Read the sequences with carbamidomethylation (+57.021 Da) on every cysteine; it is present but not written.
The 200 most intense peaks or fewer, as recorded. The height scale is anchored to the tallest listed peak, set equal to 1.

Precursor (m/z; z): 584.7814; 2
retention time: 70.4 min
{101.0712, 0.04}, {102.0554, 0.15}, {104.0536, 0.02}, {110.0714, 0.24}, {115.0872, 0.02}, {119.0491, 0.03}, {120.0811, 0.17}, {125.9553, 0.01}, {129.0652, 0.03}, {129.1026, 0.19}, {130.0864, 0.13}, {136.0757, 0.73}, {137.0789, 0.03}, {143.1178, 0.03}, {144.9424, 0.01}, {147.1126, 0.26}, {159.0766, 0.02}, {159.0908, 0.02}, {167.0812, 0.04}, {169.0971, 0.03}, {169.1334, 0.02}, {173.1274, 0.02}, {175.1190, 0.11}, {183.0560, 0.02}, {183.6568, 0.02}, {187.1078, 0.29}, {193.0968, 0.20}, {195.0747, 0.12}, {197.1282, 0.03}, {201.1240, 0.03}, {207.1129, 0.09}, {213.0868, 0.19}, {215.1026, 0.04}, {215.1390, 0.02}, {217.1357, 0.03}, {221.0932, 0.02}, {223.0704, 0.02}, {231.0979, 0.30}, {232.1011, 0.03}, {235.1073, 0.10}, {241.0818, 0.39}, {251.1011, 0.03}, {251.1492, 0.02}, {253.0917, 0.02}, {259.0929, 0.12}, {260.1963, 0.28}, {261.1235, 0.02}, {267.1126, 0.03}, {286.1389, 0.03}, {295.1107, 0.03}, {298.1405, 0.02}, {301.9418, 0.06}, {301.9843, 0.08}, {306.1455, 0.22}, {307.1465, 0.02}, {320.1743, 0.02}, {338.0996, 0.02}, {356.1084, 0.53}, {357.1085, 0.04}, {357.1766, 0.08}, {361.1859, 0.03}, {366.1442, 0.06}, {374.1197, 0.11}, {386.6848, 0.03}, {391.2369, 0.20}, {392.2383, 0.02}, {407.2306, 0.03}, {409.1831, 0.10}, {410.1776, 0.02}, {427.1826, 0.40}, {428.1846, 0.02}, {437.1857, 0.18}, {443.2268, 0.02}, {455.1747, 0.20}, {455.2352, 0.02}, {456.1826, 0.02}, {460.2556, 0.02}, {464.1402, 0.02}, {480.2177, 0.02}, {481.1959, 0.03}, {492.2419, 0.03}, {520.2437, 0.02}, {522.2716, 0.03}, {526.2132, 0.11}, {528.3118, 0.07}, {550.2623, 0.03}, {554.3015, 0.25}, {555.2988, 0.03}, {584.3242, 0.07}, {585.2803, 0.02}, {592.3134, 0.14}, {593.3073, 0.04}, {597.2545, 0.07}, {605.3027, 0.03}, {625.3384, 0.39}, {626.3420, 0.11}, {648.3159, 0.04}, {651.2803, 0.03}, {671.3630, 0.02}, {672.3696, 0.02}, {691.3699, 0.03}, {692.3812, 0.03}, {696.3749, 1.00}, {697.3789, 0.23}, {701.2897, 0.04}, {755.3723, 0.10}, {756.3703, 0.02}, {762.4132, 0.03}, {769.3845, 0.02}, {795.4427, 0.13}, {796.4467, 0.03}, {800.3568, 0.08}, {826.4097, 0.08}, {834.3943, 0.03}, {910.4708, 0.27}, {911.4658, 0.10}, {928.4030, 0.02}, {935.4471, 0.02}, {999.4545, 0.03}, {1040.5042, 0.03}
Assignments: 147.1126 -> y1 +K; 260.1963 -> y2 +I; 391.2369 -> y3 +M; 554.3015 -> y4 +Y; 625.3384 -> y5 +A; 696.3749 -> y6 +A; 795.4427 -> y7 +V; 910.4708 -> y8 +D; 259.0929 -> b2 +EE; 374.1197 -> b3 +D; 129.1026 -> y1-H2O; 130.0864 -> y1-NH3; 241.0818 -> b2-H2O; 356.1084 -> b3-H2O; 455.1747 -> b4-H2O; 526.2132 -> b5-H2O; 597.2545 -> b6-H2O; 102.0554 -> a1; 231.0979 -> a2; 187.1078 -> internal DV-CO; 207.1129 -> internal AY-CO; 215.1026 -> internal DV; 235.1073 -> internal AY; 286.1389 -> internal DVA; 295.1107 -> internal YM; 306.1455 -> internal AAY; 357.1766 -> internal DVAA; 437.1857 -> internal AAYM; 104.0536 -> imm. M; 136.0757 -> imm. Y; 137.0789 -> imm. Y isotope; 232.1011 -> a2 isotope; 307.1465 -> internal AAY isotope; 357.1085 -> b3-H2O isotope; 392.2383 -> y3 isotope; 456.1826 -> b4-H2O isotope; 626.3420 -> y5 isotope; 697.3789 -> y6 isotope; 796.4467 -> y7 isotope
Proposed peptides:
1) EEDVAAYMIK (0.99)
PTMs: none
Calculated monoisotopic mass: 1167.5482 Da
Error: +0.1 ppm
Share of listed intensity explained: 65%
Backbone bonds with an ion: 8 of 9
Measured neutral mass: 1167.548 Da
Order not fixed by the main ion series: none

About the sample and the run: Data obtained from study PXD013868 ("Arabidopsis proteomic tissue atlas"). Organism(s): Arabidopsis thaliana. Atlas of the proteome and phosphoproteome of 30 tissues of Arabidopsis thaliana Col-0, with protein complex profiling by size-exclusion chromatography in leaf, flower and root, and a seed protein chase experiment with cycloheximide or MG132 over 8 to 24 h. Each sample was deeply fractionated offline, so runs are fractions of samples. Recorded for this sample: strain: Columbia-0; genotype: wild type. Digested with trypsin. Spectra were acquired by HCD fragmentation; the instrument was Q Exactive HF.